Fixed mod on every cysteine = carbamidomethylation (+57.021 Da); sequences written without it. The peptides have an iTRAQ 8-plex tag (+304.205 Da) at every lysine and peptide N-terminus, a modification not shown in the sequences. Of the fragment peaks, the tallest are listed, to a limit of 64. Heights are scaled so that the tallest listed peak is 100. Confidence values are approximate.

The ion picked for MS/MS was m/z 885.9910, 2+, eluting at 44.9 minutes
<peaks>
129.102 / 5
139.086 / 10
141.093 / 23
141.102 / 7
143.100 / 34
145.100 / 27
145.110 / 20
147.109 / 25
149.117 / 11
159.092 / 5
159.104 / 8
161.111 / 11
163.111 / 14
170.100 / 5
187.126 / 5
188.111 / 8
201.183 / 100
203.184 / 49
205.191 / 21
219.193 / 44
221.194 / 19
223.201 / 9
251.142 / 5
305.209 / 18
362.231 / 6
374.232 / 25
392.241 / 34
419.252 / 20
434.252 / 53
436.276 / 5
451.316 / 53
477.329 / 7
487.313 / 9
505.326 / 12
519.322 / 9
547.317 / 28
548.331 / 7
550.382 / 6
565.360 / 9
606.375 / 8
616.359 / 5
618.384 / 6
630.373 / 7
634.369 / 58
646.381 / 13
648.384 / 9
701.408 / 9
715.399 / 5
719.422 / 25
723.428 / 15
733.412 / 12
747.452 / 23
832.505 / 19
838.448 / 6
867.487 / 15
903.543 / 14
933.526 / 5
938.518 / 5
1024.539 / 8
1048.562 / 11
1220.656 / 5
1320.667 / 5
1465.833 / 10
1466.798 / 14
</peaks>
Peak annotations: y1 = 451.316, y2 = 565.360, y4 = 723.428, y5 = 838.448, y6 = 1024.539, b1 = 392.241, b2 = 505.326, b3 = 634.369, b4 = 747.452, b5 = 933.526, b6 = 1048.562, b9 = 1320.667, y2-NH3 = 548.331, y3-H2O = 618.384, b2-H2O = 487.313, b3-H2O = 616.359, a2 = 477.329, a3 = 606.375, immonium W = 159.092, intact tag = 305.209
Likeliest peptide: SIEIWDSANK
Posterior probability: 99%
Mods: only the fixed ones
Precursor mass error: -5.6 ppm
Explained intensity: 28%
Bonds covered: 8 of 9
Protein match: Myosin light chain kinase, smooth muscle (MYLK, Q15746)
Residues: 1367-1376
Residues the ladder does not order: S7-A8

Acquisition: The sample originates from Homo sapiens. Proteins were proteolysed with trypsin. Spectra were acquired on Q Exactive.